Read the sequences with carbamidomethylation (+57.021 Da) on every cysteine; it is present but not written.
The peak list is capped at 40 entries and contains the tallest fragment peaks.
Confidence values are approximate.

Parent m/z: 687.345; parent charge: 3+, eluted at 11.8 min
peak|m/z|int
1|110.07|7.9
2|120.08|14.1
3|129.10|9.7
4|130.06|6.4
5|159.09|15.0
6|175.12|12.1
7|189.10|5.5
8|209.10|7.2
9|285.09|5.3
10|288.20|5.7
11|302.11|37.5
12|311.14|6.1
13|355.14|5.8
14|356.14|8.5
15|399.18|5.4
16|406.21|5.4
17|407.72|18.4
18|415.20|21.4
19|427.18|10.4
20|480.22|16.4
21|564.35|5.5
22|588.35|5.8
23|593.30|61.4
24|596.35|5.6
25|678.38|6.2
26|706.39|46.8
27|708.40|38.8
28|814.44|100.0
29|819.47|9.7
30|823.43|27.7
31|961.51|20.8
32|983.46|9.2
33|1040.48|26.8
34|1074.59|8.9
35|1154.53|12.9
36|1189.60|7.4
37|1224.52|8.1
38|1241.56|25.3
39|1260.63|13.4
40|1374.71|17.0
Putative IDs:
- HAAEALLLSNGCDGSYLLR (prob. 0.99)
Elemental formula: C88H142N26O29S
Explained intensity: 47%
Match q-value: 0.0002
Observed mass: 2059.013 Da
Order not shown by the fragments: H1-A2, A3-A5, G14-S15, Y16-L17
What each peak is:
- b6, 593.30
- b7, 706.39
- y6, 708.40
- y7, 823.43
- y9, 1040.48
- y11, 1241.56
- b5, 480.22
- y10, 1154.53
- y1, 175.12
- b8, 819.47
- y8, 983.46
- y11-NH3, 1224.52
- imm H, 110.07
- b2, 209.10
- y2, 288.20
- y4, 564.35

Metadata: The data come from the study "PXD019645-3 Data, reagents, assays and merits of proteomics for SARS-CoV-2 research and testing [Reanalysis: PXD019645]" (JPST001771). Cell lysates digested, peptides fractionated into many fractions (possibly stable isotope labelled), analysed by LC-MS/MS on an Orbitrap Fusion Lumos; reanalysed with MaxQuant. Conditions of this sample: material: cells. The peptides result from digestion with trypsin. MS/MS acquired on Orbitrap Fusion Lumos.